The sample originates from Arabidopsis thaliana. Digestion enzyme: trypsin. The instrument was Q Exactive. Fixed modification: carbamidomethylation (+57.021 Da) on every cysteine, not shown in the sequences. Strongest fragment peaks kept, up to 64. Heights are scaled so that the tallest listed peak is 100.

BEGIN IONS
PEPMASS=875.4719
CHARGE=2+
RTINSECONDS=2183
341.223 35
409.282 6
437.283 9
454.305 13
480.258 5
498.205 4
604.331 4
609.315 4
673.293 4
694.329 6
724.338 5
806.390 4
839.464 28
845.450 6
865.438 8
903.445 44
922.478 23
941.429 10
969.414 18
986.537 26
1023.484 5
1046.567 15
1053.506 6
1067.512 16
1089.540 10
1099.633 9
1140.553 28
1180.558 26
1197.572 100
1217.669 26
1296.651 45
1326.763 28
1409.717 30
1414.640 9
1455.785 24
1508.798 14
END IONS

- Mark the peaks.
  y4 480.26, y9 922.48, y11 1140.55, y12 1197.57, y13 1296.65, y14 1409.72, y15 1508.80, b3 341.22, b4 454.31, y12-NH3 1180.56, b4-NH3 437.28

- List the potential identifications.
  - QIVLVGSMGGTNINHPL | very high

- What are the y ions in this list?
  y4, y9, y11, y12, y13, y14 and y15.